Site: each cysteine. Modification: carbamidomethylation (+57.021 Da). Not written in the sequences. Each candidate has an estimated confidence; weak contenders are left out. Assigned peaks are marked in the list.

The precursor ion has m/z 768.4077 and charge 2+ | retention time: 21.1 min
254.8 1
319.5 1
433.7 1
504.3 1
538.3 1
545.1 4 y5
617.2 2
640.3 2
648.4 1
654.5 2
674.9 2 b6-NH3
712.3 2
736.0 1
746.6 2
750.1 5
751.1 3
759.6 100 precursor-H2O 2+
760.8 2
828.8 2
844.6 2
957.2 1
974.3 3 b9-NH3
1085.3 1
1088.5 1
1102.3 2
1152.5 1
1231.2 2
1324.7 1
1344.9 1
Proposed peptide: QQGHQIEAVGAELR
Match confidence: 90%
Also possible: none
PTMs: none; Formula: C64H106N22O22; Calculated monoisotopic mass: 1534.7852 Da; Precursor mass error: +10.2 ppm; Share of listed intensity explained: 72%; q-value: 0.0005; Protein: Ketol-acid reductoisomerase (NADP(+)) (ilvC, A0A2T5IKW6); Residues: 308-321; Protein's organism: Trichococcus patagoniensis; Observed mass: 1534.801 Da; Residues the ladder does not order: Q1-V9, G10-R14

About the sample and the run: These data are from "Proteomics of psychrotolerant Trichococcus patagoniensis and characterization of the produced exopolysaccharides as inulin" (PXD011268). Sample species: Trichococcus patagoniensis. Proteins were digested with trypsin. Acquisition details: instrument LTQ Orbitrap, fragmentation CID. Low-resolution MS/MS; allow 0.5 m/z on fragment masses.